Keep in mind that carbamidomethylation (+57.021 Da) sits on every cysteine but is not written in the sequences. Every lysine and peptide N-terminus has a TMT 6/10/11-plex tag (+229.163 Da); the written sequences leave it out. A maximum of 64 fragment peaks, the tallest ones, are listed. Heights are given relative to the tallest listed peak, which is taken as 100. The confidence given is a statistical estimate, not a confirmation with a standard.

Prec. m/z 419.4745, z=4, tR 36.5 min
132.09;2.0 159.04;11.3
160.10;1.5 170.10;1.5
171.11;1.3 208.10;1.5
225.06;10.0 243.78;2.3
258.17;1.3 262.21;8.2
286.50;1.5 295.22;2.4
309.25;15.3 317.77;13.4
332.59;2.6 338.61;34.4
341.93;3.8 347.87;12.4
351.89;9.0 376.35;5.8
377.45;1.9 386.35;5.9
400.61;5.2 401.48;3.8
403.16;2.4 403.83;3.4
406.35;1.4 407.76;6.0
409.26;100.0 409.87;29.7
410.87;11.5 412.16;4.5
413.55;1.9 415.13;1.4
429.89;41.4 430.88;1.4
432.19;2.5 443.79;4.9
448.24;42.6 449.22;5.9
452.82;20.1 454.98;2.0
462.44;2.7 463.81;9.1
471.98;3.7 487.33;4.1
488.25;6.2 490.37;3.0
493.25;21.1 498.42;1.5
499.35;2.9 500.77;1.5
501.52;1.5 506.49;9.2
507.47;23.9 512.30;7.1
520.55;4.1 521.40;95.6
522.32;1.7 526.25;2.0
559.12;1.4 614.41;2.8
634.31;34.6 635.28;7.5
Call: KDDSHWWSR [very strong, 99%]
PTMs: only the fixed ones
Formula: C70[13C]8H113N19[15N]2O20
Intensity explained: 60%
Cleavages seen: 6 of 8
From protein: Mitochondrial inner membrane m-AAA protease component AFG3L2 (AFG3L2, Q9Y4W6)
Position in protein: 122-130
Organism: Homo sapiens
Order taken from the database: K1-D2, S8-R9
Interpreted peaks:
- 409.26: b(3) 2+
- 521.40: b(5) 2+
- 448.24: y(3)
- 429.89: y(6) 2+
- 634.31: y(4)
- 452.82: b(4) 2+
- 317.77: y(4) 2+
- 347.87: b(5) 3+
- 159.04: Imm-W
- 351.89: b(2) 2+
- 262.21: y(2)
- 635.28: y(4) M+1
- 386.35: y(5) 2+
- 449.22: y(3) M+1
- 487.33: y(7) 2+
- 614.41: b(6) 2+

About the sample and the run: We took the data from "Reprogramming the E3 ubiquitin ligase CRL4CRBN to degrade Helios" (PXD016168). The origin of the sample is Homo sapiens. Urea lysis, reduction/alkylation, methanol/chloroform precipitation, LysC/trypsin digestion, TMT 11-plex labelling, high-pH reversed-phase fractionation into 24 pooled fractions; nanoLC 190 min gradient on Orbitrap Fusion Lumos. The digest was prepared with trypsin. The peptide ions were fragmented by CID; the mass spectrometer was Orbitrap Fusion Lumos. Fragment masses are of low resolution, good to about 0.5 m/z.